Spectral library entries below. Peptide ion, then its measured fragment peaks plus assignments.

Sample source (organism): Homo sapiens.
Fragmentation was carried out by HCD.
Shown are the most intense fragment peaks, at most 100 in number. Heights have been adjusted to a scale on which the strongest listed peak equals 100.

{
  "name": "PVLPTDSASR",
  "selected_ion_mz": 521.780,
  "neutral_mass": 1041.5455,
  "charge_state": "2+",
  "mass_to_charge": [120.081, 136.075, 149.045, 151.041, 167.055, 168.055, 169.051, 169.133, 175.118, 183.149, 197.128, 211.143, 223.063, 225.042, 239.094, 240.094, 241.092, 281.049, 283.050, 285.027, 299.061, 301.059, 310.212, 344.975, 346.973, 359.029, 361.026, 367.177, 415.036, 416.034, 417.034, 420.219, 423.718, 470.273, 494.250, 535.245, 544.777, 594.309, 636.293, 650.849, 699.379, 715.336, 716.321, 733.345, 846.430, 945.497],
  "rel_int": [6, 3, 7, 2, 16, 4, 5, 39, 3, 4, 63, 3, 5, 3, 5, 2, 3, 5, 5, 2, 44, 59, 15, 6, 15, 4, 11, 15, 3, 4, 19, 11, 9, 3, 2, 3, 4, 11, 7, 7, 2, 3, 2, 100, 36, 7],
  "annotation": ["", "", "", "", "", "", "", "a2", "y1", "internal LP-CO", "b2", "internal LP", "", "", "", "", "", "", "", "", "", "", "b3", "", "", "", "", "y7 2+", "", "", "", "y4", "y8 2+", "", "", "y5", "", "", "y6", "", "", "y7-H2O", "y7-NH3", "y7", "y8", "y9"]
}
Match confidence: 0.99